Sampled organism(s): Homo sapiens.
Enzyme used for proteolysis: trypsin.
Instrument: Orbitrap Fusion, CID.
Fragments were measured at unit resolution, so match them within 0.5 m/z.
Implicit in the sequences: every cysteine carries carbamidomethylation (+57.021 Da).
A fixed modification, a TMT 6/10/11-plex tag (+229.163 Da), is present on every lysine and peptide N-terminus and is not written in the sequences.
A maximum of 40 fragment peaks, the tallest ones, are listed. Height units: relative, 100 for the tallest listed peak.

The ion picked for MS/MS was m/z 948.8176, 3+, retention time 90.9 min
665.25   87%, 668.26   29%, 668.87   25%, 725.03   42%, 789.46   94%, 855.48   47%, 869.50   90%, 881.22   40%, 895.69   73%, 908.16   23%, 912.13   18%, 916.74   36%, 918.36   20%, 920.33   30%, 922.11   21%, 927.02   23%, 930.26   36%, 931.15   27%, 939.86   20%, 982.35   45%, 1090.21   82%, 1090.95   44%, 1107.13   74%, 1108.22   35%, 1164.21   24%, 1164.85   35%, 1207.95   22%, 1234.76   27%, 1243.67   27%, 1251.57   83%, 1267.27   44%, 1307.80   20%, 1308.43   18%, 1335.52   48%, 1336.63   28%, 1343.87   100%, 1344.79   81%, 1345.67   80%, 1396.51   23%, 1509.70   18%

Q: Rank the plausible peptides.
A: LSSPSNYKLECPETDCEK
Assignment confidence: very high, 99%

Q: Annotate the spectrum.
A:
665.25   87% y3, 668.26   29% b8(2+), 668.87   25% unassigned, 725.03   42% b9(2+), 789.46   94% b10(2+), 855.48   47% unassigned, 869.50   90% b11(2+), 881.22   40% y5, 895.69   73% unassigned, 908.16   23% unassigned, 912.13   18% unassigned, 916.74   36% unassigned, 918.36   20% b12(2+), 920.33   30% unassigned, 922.11   21% unassigned, 927.02   23% unassigned, 930.26   36% unassigned, 931.15   27% unassigned, 939.86   20% unassigned, 982.35   45% b13(2+), 1090.21   82% b15(2+), 1090.95   44% unassigned, 1107.13   74% y7, 1108.22   35% y7 13C, 1164.21   24% unassigned, 1164.85   35% y15(2+), 1207.95   22% y16(2+), 1234.76   27% b17(2+), 1243.67   27% unassigned, 1251.57   83% y17(2+), 1267.27   44% y8, 1307.80   20% unassigned, 1308.43   18% unassigned, 1335.52   48% b8, 1336.63   28% b8 13C, 1343.87   100% unassigned, 1344.79   81% unassigned, 1345.67   80% unassigned, 1396.51   23% y9, 1509.70   18% y10

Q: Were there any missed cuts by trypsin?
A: 1, located after K8.